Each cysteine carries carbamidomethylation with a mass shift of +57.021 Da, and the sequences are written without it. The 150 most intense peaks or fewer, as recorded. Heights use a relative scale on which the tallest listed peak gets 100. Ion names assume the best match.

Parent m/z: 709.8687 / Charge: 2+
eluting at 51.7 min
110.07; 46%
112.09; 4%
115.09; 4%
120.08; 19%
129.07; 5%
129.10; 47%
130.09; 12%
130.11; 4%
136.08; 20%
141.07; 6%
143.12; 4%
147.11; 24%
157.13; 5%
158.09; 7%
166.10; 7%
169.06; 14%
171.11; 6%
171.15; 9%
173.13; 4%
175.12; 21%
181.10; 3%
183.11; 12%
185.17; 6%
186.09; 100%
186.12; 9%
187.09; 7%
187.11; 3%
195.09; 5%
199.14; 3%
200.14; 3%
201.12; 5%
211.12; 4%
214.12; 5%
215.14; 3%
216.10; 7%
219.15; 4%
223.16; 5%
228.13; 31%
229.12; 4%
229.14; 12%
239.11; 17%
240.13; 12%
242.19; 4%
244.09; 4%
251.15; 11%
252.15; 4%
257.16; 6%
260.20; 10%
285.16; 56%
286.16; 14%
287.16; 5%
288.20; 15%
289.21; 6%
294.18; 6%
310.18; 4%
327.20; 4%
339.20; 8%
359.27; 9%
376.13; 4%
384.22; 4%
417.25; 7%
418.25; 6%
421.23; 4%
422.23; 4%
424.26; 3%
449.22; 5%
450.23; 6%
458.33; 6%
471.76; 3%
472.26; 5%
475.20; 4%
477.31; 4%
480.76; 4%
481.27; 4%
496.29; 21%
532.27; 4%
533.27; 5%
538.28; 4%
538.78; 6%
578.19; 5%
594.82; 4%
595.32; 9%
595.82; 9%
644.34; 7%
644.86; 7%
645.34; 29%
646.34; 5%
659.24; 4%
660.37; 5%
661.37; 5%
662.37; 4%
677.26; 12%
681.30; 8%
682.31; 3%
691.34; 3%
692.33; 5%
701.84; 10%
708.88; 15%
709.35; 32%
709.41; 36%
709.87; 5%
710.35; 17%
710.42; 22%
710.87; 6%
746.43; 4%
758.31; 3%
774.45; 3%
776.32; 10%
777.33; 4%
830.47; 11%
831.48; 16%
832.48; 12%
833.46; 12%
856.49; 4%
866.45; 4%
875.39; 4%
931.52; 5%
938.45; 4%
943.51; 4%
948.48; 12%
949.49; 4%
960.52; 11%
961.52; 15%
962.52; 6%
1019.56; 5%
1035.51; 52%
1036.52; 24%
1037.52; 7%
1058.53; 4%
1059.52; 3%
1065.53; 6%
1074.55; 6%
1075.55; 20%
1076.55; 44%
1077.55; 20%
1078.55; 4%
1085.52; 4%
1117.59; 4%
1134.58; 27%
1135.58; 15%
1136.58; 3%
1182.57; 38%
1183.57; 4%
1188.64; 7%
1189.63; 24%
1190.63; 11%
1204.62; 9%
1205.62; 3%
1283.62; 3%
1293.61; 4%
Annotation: y1 = 147.11, y2 = 260.20, y3 = 359.27, y4 = 458.33, y6 = 746.43, y7 = 833.46, y8 = 948.48, y9 = 1035.51, y10 = 1134.58, b2 = 186.09, b3 = 285.16, b4 = 384.22, y1-H2O = 129.10, y1-NH3 = 130.09, y2-H2O = 242.19, b2-NH3 = 169.06, a2 = 158.09, a3 = 257.16, prec(2+) = 709.87, internal-QVV = 327.20, internal-SCQ = 376.13, internal-SCQV = 475.20, y1-H2O iso1 = 130.11, b2 iso1 = 187.09, b3 iso1 = 286.16, b3 iso2 = 287.16, y8 iso1 = 949.49, y9 iso1 = 1036.52, y9 iso2 = 1037.52, y10 iso1 = 1135.58, y10 iso2 = 1136.58
Possible identities: {"ANVVSDSCQVVLK": "secure"}
Calculated mass: 1417.7235 Da; Intensity explained: 32%; Observed mass: 1417.723 Da; Stretches of unproven order: A1-N2, C8-Q9

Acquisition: The peptides come from proteins digested with trypsin. MS instrument: Orbitrap Exploris 480 | fragmentation: HCD.